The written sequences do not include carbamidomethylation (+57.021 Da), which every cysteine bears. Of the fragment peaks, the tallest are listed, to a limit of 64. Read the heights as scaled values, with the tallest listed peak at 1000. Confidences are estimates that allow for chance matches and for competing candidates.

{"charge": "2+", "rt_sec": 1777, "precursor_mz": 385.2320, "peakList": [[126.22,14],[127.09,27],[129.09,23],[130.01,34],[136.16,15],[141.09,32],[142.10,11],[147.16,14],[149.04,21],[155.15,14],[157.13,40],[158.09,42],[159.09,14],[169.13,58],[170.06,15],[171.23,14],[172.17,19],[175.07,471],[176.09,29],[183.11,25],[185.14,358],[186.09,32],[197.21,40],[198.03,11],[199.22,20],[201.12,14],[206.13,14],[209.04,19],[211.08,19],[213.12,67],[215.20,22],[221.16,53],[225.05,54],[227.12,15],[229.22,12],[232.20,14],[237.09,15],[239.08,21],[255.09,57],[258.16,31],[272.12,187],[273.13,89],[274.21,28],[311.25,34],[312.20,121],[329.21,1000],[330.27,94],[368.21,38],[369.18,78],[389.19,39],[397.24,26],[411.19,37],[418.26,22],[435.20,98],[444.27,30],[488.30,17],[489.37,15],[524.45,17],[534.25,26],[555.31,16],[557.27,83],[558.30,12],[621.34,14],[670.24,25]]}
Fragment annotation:
y1-H2O+ 157.13
y1-NH3+ 158.09
y1+ 175.07
a2+ 185.14
b2+ 213.12
y3-H2O+ 311.25
y3-NH3+ 312.20
y3+ 329.21
y4+ 444.27
y5+ 557.27
y5+ iso1 558.30
y6+ 670.24
Proposed peptides:
  VIIDPGR (fairly confident)
  LVVEPGR (doubtful)
PTMs: none
Mass error: +0.1 ppm
Share of listed intensity explained: 58%
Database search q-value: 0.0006
Order taken from the database: P5-G6

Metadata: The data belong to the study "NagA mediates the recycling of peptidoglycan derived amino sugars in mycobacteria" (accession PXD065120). Material from Mycolicibacterium smegmatis was analysed. The protein sample was treated with trypsin for digestion. Acquisition was done on Orbitrap Fusion. MS2 resolution: low (0.5 m/z tolerance).